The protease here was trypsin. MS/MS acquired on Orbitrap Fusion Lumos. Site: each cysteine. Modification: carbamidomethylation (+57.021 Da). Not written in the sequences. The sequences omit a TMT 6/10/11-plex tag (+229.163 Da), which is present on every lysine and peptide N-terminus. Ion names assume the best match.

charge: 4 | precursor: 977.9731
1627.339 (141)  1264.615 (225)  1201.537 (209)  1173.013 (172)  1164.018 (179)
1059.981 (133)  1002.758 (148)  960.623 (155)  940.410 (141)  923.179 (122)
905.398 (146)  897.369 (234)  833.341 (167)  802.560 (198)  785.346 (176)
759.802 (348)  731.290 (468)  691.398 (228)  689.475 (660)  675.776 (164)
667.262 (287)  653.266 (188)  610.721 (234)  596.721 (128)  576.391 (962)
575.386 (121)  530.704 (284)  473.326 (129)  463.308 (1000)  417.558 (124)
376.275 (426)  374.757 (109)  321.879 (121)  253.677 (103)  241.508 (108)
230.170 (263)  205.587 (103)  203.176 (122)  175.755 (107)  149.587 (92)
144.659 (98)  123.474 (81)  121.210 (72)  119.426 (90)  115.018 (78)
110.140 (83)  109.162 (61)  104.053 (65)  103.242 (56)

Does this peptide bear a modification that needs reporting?
The answer is no.

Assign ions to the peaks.
463.308 y2, 576.391 y3, 689.475 y4, 731.290 b9 2+, 376.275 y1, 759.802 b10 2+, 667.262 b8 2+, 530.704 b6 2+, 230.170 tag ion, 610.721 b7 2+, 897.369 b12 2+, 1201.537 b18 2+, 802.560 y5, 1164.018 b17-H2O 2+, 785.346 b4, 1173.013 b17 2+, 833.341 b11 2+, 960.623 y7, 1002.758 b26 3+, 104.053 immonium M

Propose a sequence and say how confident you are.
ECEHCDCLQGFQLTHSLGGGTGSGMGTLLISK
Est. probability: 99%
Next best: none

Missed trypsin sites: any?
It has none.

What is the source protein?
Tubulin beta chain (TUBB6, A0ABI7W9I9), residues 123 to 154.

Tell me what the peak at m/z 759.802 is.
That peak, m/z 759.802, is b10 2+: the first 10 residues (ECEHCDCLQG), charge 2+.

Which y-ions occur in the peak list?
y1, y2, y3, y4, y5 and y7.